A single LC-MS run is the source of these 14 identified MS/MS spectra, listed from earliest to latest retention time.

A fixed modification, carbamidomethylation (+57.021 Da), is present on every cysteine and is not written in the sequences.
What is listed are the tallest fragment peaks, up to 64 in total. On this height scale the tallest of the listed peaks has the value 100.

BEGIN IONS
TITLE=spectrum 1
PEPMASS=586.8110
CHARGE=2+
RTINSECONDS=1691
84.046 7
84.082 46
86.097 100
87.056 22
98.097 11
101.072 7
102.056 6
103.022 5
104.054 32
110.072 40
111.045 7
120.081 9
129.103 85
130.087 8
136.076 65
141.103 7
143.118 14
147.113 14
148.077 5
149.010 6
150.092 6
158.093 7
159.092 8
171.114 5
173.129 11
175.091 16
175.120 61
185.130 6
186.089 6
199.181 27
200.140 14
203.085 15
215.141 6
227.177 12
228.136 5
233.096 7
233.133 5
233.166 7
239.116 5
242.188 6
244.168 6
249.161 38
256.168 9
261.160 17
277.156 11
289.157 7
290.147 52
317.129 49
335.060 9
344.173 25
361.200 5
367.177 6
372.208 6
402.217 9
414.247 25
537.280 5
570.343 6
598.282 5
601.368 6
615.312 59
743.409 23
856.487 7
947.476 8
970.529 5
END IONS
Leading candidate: MANIKPLDDR 99%
Molecular formula: C49H85N15O16S
Protein match: Co-chaperonin GroES (groES, Q1PY42)
Measured neutral mass: 1171.607 Da
Annotation: 84.082 = immonium K-NH3, 86.097 = immonium L/I, 87.056 = immonium N, 104.054 = immonium M, 158.093 = y1-NH3, 175.091 = a2, 175.120 = y1, 203.085 = b2, 290.147 = y2, 317.129 = b3, 372.208 = y6^2+, 598.282 = y5-NH3, 615.312 = y5, 743.409 = y6, 856.487 = y7, 970.529 = y8

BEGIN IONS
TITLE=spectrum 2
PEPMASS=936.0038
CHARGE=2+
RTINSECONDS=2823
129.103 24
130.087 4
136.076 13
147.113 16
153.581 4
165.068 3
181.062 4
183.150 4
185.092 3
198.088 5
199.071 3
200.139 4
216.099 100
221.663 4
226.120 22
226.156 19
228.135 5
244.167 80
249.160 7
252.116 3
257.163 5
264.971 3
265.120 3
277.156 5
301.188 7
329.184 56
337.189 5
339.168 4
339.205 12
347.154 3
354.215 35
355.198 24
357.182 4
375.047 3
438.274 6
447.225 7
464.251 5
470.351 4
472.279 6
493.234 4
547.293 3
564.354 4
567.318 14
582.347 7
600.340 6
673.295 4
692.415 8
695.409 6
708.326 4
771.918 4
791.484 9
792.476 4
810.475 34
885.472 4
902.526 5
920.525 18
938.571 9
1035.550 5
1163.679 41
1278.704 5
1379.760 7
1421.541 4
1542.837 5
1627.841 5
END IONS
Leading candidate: TNLYTDPQKPIQVEPK 99%
Molecular formula: C84H135N21O27
Measured neutral mass: 1869.993 Da
Annotation: 129.103 = y1-H2O, 130.087 = y1-NH3, 136.076 = immonium Y, 147.113 = y1, 198.088 = b2-H2O, 199.071 = b2-NH3, 200.139 = int(NL-CO), 216.099 = b2, 226.120 = int(PQ), 226.156 = y2-H2O, 228.135 = int(NL), 244.167 = y2, 249.160 = int(LY-CO), 257.163 = int(QK), 265.120 = int(YT), 277.156 = int(LY), 301.188 = a3, 329.184 = b3, 339.205 = int(PIQ), 354.215 = int(PQK), 355.198 = y3-H2O, 438.274 = int(PIQV), 472.279 = y4, 493.234 = int(LYTD), 564.354 = int(PQKPI), 567.318 = int(PIQVE), 582.347 = y10^2+, 600.340 = y5, 692.415 = int(PQKPIQ), 695.409 = y6-H2O, 708.326 = b6, 771.918 = y13^2+, 810.475 = y7, 885.472 = y15^2+, 938.571 = y8, 1163.679 = y10, 1278.704 = y11, 1379.760 = y12, 1542.837 = y13, 1627.841 = b14

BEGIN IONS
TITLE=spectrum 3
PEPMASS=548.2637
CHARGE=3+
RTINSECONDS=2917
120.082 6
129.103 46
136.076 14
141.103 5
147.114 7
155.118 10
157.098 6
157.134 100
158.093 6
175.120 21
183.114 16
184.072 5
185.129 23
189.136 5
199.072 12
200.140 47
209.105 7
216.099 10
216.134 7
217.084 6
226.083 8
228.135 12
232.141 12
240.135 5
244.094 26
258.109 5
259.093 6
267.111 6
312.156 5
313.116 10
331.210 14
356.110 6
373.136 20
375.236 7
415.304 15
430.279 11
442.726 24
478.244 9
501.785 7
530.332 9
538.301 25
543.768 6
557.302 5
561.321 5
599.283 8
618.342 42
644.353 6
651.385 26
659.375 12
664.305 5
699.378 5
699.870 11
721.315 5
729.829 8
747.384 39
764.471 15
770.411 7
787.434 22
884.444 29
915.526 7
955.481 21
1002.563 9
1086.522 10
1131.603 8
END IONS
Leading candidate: ALNEEMAHEGMVVGR 99%
Molecular formula: C67H111N21O23S2
Protein match: Cytochrome c family protein (KsCSTR_29640, Q1Q5N8)
Measured neutral mass: 1641.769 Da
Annotation: 129.103 = int(VG-CO), 157.098 = int(VG), 157.134 = a2, 158.093 = y1-NH3, 175.120 = y1, 185.129 = b2, 200.140 = int(LN-CO), 209.105 = int(AH), 216.099 = int(NE-CO), 226.083 = int(NE-H2O), 228.135 = int(LN), 232.141 = y2, 244.094 = int(NE), 259.093 = int(EE), 267.111 = int(HE), 331.210 = y3, 373.136 = int(NEE), 430.279 = y4, 442.726 = y8^2+, 478.244 = y9^2+, 543.768 = y10^2+, 561.321 = y5, 599.283 = y11-H2O^2+, 618.342 = y6, 721.315 = y13-NH3^2+, 729.829 = y13^2+, 747.384 = y7, 884.444 = y8, 955.481 = y9, 1086.522 = y10

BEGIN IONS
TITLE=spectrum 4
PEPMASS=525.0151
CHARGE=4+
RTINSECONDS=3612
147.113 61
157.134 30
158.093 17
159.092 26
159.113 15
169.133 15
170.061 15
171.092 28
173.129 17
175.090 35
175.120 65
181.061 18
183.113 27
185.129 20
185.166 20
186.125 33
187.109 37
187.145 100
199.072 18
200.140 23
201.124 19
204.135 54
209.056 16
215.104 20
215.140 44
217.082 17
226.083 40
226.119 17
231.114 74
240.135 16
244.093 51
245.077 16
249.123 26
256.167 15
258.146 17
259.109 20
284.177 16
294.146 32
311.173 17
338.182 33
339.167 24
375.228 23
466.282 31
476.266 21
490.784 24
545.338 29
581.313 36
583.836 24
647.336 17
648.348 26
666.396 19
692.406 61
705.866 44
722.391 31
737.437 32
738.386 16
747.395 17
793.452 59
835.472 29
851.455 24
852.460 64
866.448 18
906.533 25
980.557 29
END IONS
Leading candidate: ENLQAMDESVKDASLKYR 99%
Molecular formula: C88H145N25O32S
Measured neutral mass: 2096.031 Da
Annotation: 158.093 = y1-NH3, 175.120 = y1, 226.083 = b2-H2O, 244.093 = b2, 338.182 = y2, 339.167 = b3-H2O, 466.282 = y3, 490.784 = y8^2+, 583.836 = y10^2+, 648.348 = y11^2+, 666.396 = y5, 705.866 = y12^2+, 737.437 = y6, 852.460 = y7, 980.557 = y8
Probable co-eluting peptide: AALTFGIVEK [z=2] - 147.113 = y1, 256.167 = b3, 375.228 = y3, 793.452 = y7, 906.533 = y8

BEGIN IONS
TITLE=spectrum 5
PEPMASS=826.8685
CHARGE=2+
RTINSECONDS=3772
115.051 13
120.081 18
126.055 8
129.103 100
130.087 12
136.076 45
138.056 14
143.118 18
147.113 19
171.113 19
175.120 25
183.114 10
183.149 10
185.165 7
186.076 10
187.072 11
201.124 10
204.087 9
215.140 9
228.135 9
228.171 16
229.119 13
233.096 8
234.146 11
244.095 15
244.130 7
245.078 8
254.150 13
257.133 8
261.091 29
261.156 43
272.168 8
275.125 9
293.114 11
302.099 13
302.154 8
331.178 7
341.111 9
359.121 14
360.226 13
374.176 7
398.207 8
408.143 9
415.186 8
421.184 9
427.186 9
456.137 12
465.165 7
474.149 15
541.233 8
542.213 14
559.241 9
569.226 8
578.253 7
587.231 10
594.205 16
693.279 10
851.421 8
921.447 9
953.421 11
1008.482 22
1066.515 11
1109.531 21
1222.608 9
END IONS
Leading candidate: GGEDDIIDADYEVKN 99%
Molecular formula: C69H105N17O30
Protein match: Chaperone protein DnaK (hsp70, Q1Q6N6)
Measured neutral mass: 1651.722 Da
Annotation: 115.051 = b2, 136.076 = immonium Y, 244.095 = b3, 244.130 = y2-NH3, 261.156 = y2, 302.099 = int(GED), 341.111 = b4-H2O, 359.121 = b4, 360.226 = y3, 408.143 = int(DYE), 415.186 = int(IDAD), 456.137 = b5-H2O, 465.165 = int(DADY), 474.149 = b5, 559.241 = a6, 569.226 = b6-H2O, 587.231 = b6, 953.421 = y8, 1066.515 = y9

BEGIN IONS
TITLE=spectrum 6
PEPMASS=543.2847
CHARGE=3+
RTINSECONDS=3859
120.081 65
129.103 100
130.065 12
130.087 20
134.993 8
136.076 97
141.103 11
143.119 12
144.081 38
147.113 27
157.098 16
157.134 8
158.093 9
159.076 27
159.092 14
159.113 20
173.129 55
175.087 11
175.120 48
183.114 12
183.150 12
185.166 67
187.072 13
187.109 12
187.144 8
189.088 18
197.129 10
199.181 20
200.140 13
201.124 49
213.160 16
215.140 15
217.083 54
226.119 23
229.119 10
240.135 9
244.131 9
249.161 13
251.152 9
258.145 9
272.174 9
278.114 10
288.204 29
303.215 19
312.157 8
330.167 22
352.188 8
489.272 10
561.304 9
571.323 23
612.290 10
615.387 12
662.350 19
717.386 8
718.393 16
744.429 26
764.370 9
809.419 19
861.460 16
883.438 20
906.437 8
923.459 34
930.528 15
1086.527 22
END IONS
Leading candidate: VLSELYNFTEEKR 99%
Molecular formula: C73H114N18O24
Measured neutral mass: 1626.832 Da
Annotation: 120.081 = immonium F, 136.076 = immonium Y, 158.093 = y1-NH3, 175.120 = y1, 185.166 = a2, 213.160 = b2, 303.215 = y2, 312.157 = int(LSE-H2O), 330.167 = int(LSE), 561.304 = y4, 662.350 = y5, 809.419 = y6, 906.437 = y7-NH3, 923.459 = y7, 1086.527 = y8
Probable co-eluting peptide: GVSVEIVDLR [z=2] - 157.098 = b2, 244.131 = b3, 288.204 = y2, 615.387 = y5, 744.429 = y6, 930.528 = y8

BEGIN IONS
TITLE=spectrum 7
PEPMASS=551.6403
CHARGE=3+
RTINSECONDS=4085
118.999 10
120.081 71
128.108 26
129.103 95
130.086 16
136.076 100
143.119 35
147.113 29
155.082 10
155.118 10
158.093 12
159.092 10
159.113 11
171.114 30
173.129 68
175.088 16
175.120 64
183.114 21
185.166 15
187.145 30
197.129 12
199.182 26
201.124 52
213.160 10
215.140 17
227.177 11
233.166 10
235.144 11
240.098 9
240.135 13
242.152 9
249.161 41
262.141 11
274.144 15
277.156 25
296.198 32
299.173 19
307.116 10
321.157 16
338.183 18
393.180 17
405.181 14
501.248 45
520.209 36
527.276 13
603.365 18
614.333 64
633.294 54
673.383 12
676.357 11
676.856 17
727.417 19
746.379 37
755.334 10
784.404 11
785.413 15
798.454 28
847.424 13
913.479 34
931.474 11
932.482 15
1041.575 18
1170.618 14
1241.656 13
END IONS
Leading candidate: IGIQAEKDAILYYR 99%
Molecular formula: C76H121N19O22
Protein match: Rubrerythrin diiron-binding domain-containing protein (KsCSTR_48460, Q1PVP7)
Measured neutral mass: 1651.899 Da
Annotation: 136.076 = immonium Y, 143.119 = a2, 158.093 = y1-NH3, 171.114 = b2, 175.120 = y1, 299.173 = int(GIQ), 321.157 = y2-NH3, 338.183 = y2, 501.248 = y3, 614.333 = y4, 676.357 = y11-H2O^2+, 676.856 = y11-NH3^2+, 727.417 = y5, 798.454 = y6, 913.479 = y7, 1041.575 = y8, 1170.618 = y9, 1241.656 = y10

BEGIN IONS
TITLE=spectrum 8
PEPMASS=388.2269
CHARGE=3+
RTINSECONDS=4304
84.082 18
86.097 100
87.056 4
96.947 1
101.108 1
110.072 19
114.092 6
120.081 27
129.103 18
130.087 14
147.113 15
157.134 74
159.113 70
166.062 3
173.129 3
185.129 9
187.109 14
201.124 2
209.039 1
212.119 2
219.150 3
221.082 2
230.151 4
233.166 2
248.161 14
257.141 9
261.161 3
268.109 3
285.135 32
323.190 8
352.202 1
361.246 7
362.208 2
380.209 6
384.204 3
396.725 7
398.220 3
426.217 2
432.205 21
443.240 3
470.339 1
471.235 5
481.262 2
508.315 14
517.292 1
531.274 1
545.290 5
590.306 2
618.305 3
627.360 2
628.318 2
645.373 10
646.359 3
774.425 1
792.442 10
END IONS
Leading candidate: ALSVFHFLTK 99%
Molecular formula: C57H87N13O13
Measured neutral mass: 1161.659 Da
Annotation: 84.082 = immonium K-NH3, 86.097 = immonium L/I, 101.108 = immonium K, 110.072 = immonium H, 120.081 = immonium F, 129.103 = y1-H2O, 130.087 = y1-NH3, 147.113 = y1, 157.134 = a2, 159.113 = int(SV-CO), 173.129 = int(LS-CO), 185.129 = b2, 187.109 = int(SV), 201.124 = int(LS), 230.151 = y2-H2O, 233.166 = int(FL-CO), 248.161 = y2, 257.141 = int(FH-CO), 261.161 = int(FL), 285.135 = int(FH), 323.190 = y5^2+, 361.246 = y3, 362.208 = int(FLT), 384.204 = int(VFH), 396.725 = y6^2+, 398.220 = int(HFL), 432.205 = int(FHF), 471.235 = int(SVFH), 481.262 = y8-NH3^2+, 508.315 = y4, 531.274 = int(VFHF), 545.290 = int(FHFL), 627.360 = y5-H2O, 645.373 = y5, 774.425 = y6-H2O, 792.442 = y6

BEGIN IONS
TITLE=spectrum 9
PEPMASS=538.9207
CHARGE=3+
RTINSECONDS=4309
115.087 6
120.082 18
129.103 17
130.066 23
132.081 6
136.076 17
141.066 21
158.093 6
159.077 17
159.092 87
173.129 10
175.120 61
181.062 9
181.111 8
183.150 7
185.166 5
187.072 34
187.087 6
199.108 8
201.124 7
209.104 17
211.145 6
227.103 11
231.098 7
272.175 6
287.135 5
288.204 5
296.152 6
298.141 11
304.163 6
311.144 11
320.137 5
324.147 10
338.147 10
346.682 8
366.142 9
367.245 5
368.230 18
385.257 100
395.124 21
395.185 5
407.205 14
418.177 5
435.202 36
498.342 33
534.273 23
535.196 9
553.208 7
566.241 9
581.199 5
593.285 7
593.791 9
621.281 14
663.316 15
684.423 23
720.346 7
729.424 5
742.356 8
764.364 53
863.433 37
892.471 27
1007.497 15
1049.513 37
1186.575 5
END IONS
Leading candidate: MPEAHWVTEVMER 99%
Molecular formula: C70H107N19O21S2
Protein match: Nitrite oxidoreductase subunit A (narG, Q1PZD8)
Measured neutral mass: 1613.740 Da
Annotation: 158.093 = y1-NH3, 159.092 = immonium W, 175.120 = y1, 287.135 = y2-NH3, 298.141 = int(PEA), 304.163 = y2, 320.137 = int(EAH-H2O), 338.147 = int(EAH), 395.185 = int(AHW), 418.177 = y3-NH3, 435.202 = y3, 534.273 = y4, 566.241 = b5, 593.791 = y9^2+, 621.281 = int(PEAHW), 663.316 = y5, 720.346 = int(PEAHWV), 742.356 = y12^2+, 764.364 = y6, 863.433 = y7, 1049.513 = y8, 1186.575 = y9

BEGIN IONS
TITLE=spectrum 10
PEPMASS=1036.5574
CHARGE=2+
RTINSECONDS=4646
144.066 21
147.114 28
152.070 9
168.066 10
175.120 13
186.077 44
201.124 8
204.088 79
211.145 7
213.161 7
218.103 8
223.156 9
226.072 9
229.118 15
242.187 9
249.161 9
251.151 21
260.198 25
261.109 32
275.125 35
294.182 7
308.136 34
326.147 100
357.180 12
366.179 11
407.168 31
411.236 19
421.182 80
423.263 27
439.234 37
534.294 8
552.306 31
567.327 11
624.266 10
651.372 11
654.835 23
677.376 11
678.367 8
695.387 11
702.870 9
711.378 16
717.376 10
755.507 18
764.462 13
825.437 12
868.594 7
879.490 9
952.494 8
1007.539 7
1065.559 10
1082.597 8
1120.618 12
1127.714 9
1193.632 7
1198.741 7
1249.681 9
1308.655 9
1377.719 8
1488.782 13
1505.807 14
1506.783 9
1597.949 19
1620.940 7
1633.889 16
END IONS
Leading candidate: TSHLKQQELQDLVEYLK 99%
Molecular formula: C92H150N24O30
Measured neutral mass: 2071.100 Da
Annotation: 147.114 = y1, 201.124 = int(DL-CO), 213.161 = int(LV), 223.156 = int(HL-CO), 229.118 = int(DL), 242.187 = y2-H2O, 251.151 = int(HL), 260.198 = y2, 308.136 = b3-H2O, 326.147 = b3, 357.180 = int(LQD), 411.236 = a4, 423.263 = y3, 439.234 = b4, 534.294 = y4-H2O, 552.306 = y4, 567.327 = b5, 651.372 = y5, 654.835 = b11^2+, 677.376 = b6-H2O, 678.367 = b6-NH3, 695.387 = b6, 702.870 = b12-NH3^2+, 711.378 = b12^2+, 764.462 = y6, 825.437 = b14^2+, 879.490 = y7, 952.494 = b8, 1007.539 = y8, 1065.559 = b9, 1120.618 = y9, 1193.632 = b10, 1249.681 = y10, 1308.655 = b11, 1377.719 = y11, 1488.782 = y12-NH3, 1505.807 = y12, 1633.889 = y13

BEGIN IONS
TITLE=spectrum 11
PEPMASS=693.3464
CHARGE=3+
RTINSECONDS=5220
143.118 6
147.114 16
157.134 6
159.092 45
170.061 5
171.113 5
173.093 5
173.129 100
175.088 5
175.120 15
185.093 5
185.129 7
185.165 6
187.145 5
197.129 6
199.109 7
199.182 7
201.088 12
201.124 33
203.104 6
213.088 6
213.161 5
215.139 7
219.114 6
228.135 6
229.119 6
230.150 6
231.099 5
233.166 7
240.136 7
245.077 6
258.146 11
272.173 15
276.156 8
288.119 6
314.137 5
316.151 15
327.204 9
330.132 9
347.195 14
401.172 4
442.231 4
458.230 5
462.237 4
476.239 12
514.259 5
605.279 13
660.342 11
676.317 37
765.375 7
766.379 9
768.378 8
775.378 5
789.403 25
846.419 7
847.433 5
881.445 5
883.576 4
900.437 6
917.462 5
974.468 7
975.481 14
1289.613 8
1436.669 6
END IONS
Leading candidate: SLDPTKFADWQIAEEAEK 99%
Molecular formula: C93H140N22O32
Protein match: Formate--tetrahydrofolate ligase (ftsH, Q1PUK7)
Measured neutral mass: 2077.017 Da
Annotation: 147.114 = y1, 157.134 = int(IA-CO), 159.092 = immonium W, 171.113 = int(PT-CO), 173.093 = int(AE-CO), 173.129 = a2, 185.093 = int(DP-CO), 185.129 = int(IA), 199.109 = int(PT), 201.088 = int(AE), 201.124 = b2, 213.088 = int(DP), 219.114 = int(FA), 229.119 = int(LD), 230.150 = int(TK), 258.146 = y2-H2O, 276.156 = y2, 314.137 = int(DPT), 316.151 = b3, 327.204 = int(PTK), 330.132 = int(AEE), 347.195 = y3, 442.231 = int(DPTK), 458.230 = y4-H2O, 462.237 = int(KFAD), 476.239 = y4, 514.259 = b5, 605.279 = y5, 660.342 = int(PTKFAD), 676.317 = y6, 900.437 = y8-NH3, 917.462 = y8, 975.481 = b9, 1289.613 = b11, 1436.669 = y12

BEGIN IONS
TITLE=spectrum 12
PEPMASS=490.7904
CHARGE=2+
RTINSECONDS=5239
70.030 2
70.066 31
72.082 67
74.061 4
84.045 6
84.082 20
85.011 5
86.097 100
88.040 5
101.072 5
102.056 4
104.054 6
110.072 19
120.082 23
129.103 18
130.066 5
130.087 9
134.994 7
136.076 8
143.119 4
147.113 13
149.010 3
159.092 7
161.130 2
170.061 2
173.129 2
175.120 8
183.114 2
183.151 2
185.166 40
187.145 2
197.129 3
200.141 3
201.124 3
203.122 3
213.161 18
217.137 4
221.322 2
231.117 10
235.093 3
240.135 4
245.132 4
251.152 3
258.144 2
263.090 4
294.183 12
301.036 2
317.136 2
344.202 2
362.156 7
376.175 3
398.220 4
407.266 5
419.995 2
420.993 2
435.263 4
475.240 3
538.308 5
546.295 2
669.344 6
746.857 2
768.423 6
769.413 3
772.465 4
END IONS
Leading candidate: VLVMMLFK 99%
Molecular formula: C47H81N9O9S2
Measured neutral mass: 979.566 Da
Annotation: 72.082 = immonium V, 84.082 = immonium K-NH3, 86.097 = immonium L/I, 104.054 = immonium M, 120.082 = immonium F, 129.103 = y1-H2O, 130.087 = y1-NH3, 147.113 = y1, 185.166 = a2, 203.122 = int(VM-CO), 213.161 = b2, 217.137 = int(ML-CO), 231.117 = int(VM), 235.093 = int(MM-CO), 245.132 = int(ML), 263.090 = int(MM), 294.183 = y2, 344.202 = int(LVM), 362.156 = int(VMM), 376.175 = int(MML), 407.266 = y3, 475.240 = int(LVMM), 538.308 = y4, 669.344 = y5, 768.423 = y6

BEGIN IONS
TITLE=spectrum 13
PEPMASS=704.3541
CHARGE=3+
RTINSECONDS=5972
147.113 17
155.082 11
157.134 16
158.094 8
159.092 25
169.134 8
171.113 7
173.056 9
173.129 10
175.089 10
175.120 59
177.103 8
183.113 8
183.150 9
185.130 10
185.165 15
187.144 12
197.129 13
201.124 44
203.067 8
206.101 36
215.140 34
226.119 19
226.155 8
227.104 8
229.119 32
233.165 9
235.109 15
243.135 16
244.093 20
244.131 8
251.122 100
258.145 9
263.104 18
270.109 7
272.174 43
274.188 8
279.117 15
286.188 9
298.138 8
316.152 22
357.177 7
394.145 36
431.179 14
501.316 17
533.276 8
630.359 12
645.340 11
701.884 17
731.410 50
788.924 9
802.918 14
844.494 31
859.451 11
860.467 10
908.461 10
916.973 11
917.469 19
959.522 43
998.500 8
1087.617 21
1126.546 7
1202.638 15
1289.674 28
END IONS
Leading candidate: MFDLSDLSDKDITENLVR 99%
Molecular formula: C90H147N23O33S
Protein match: Helicase C-terminal domain-containing protein (KsCSTR_48820, Q1PVL5)
Measured neutral mass: 2110.040 Da
Annotation: 158.094 = y1-NH3, 173.129 = int(LS-CO), 175.120 = y1, 183.113 = int(LS-H2O), 187.144 = int(IT-CO), 197.129 = int(IT-H2O), 201.124 = int(LS), 203.067 = int(SD), 215.140 = int(IT), 229.119 = int(DL), 235.109 = int(FD-CO), 244.093 = int(EN), 244.131 = int(DK), 251.122 = a2, 263.104 = int(FD), 274.188 = y2, 279.117 = b2, 298.138 = int(DLS-H2O), 316.152 = int(DLS), 357.177 = int(ENL), 394.145 = b3, 431.179 = int(DLSD), 501.316 = y4, 630.359 = y5, 645.340 = y11^2+, 701.884 = y12^2+, 731.410 = y6, 802.918 = y14^2+, 844.494 = y7, 859.451 = y15^2+, 908.461 = y16-NH3^2+, 916.973 = y16^2+, 917.469 = y16^2+ M+1, 959.522 = y8, 1087.617 = y9, 1202.638 = y10, 1289.674 = y11

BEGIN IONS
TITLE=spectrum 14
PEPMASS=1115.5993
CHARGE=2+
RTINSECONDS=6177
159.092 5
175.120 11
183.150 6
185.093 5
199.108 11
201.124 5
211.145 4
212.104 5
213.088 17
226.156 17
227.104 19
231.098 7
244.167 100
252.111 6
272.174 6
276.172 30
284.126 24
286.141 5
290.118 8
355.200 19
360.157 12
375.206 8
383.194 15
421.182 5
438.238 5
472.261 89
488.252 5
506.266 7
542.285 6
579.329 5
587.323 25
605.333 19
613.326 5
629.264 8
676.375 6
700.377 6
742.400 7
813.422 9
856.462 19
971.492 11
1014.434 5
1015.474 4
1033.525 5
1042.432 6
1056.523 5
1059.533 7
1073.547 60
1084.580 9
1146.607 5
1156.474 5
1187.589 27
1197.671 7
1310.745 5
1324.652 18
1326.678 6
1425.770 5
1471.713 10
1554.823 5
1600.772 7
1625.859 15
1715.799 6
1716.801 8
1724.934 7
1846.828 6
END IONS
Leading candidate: ETFKVAEDLLIDGVLDPMPK 90%
Molecular formula: C101H164N22O32S
Measured neutral mass: 2229.184 Da
Annotation: 213.088 = b2-H2O, 226.156 = y2-H2O, 231.098 = b2, 244.167 = y2, 276.172 = int(FK), 286.141 = int(IDG), 360.157 = b3-H2O, 375.206 = y3, 472.261 = y4, 488.252 = b4-H2O, 506.266 = b4, 587.323 = b5-H2O, 605.333 = b5, 676.375 = b6, 700.377 = y6, 813.422 = y15^2+, 856.462 = y8, 971.492 = y9, 1033.525 = b9, 1084.580 = y10, 1146.607 = b10, 1197.671 = y11, 1310.745 = y12, 1425.770 = y13, 1554.823 = y14, 1625.859 = y15, 1724.934 = y16

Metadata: The study covers Candidatus Kuenenia stuttgartensis and Candidatus Brocadia sapporoensis. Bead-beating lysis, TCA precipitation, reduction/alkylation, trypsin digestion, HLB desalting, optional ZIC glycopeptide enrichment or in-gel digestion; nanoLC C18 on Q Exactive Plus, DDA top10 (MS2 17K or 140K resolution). Recorded for this sample: material: enrichment culture biomass. Protease used: trypsin. Fragmentation type: HCD.